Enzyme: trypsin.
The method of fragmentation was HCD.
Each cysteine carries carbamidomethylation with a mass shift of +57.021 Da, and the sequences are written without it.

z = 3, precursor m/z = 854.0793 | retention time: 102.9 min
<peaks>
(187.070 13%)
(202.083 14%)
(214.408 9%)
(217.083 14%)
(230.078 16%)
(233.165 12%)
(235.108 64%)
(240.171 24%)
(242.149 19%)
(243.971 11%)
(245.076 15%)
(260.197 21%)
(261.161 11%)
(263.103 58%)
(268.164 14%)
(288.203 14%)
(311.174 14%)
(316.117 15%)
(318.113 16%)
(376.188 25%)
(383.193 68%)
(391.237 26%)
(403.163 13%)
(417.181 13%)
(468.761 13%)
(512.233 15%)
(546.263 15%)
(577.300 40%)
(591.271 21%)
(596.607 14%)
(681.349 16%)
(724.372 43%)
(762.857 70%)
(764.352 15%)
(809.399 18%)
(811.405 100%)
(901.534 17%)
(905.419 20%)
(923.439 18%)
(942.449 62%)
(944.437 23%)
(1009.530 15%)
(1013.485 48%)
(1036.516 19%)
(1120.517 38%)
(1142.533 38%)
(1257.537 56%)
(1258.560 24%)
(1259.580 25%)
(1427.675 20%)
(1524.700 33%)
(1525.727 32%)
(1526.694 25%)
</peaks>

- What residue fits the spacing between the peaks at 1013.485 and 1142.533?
  Difference 129.048, in line with glutamate (E) (residue mass 129.043).

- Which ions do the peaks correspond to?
  y(2) = 260.197, y(3) = 391.237, y(5) = 577.300, y(6) = 724.372, y(7) = 811.405, y(8) = 942.449, y(9) = 1013.485, y(10) = 1142.533, y(11) = 1257.537, y(13) = 1427.675, y(14) = 1524.700, y(14) 2+ = 762.857, b(2) = 263.103, b(3) = 376.188, b(5) = 591.271, b(7) = 809.399, b(9) = 923.439, b(10) = 1036.516, b(9)-H2O = 905.419, a(2) = 235.108, int GE = 187.070, int DE-CO = 217.083, int FL-CO = 233.165, int LQ = 242.149, int DE = 245.076, int FL = 261.161, int GLP = 268.164, int DEA = 316.117, int GEM = 318.113, int PGID = 383.193, int PGIDE = 512.233

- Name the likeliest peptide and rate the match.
  DFLQSFAGGLPGIDEAMSFGEMIK [99%]